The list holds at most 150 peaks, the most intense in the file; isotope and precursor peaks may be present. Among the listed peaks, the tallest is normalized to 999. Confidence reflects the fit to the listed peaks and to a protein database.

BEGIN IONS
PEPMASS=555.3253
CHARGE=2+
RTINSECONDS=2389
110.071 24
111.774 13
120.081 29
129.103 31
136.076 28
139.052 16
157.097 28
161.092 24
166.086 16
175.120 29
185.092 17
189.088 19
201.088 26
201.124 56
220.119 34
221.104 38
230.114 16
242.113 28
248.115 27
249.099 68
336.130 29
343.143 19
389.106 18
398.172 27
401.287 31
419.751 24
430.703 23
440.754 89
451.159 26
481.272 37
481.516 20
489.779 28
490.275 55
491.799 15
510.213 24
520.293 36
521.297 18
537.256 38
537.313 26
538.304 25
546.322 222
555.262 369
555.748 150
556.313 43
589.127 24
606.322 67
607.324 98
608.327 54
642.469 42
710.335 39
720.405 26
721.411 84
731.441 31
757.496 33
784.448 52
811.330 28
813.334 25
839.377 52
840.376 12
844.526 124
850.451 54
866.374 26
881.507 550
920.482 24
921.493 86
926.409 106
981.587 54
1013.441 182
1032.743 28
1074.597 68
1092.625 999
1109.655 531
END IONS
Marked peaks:
401.29  y3
642.47  y5
757.50  y6
844.53  y7
981.59  y8
489.78  b8++
248.12  b2-H2O
249.10  b2-NH3
336.13  b3-NH3
451.16  b4-NH3
481.27  b8-NH3++
546.32  prec-H2O++
110.07  imm(H)
Best hit: QHSDKIIRL 99%
Modifications: none
Molecular formula: C48H84N16O14
Monoisotopic mass: 1108.6353 Da
Backbone bonds with an ion: 6 of 8
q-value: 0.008
From protein: Dual specificity protein kinase TTK (TTK, P33981)
Organism: Homo sapiens
Observed mass: 1108.636 Da
Order taken from the database: K5-I6, I7-R8

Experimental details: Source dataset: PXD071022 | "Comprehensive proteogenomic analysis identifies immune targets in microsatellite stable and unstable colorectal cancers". The sample comes from Homo sapiens. Sample conditions: material: primary tumor tissue (colon); clinical group: colorectal adenocarcinoma; extract: HLA class I peptides (W6/32 immunoprecipitation). Data were acquired on peptides that had not been treated with a protease. Mass spectrometer: Orbitrap Ascend.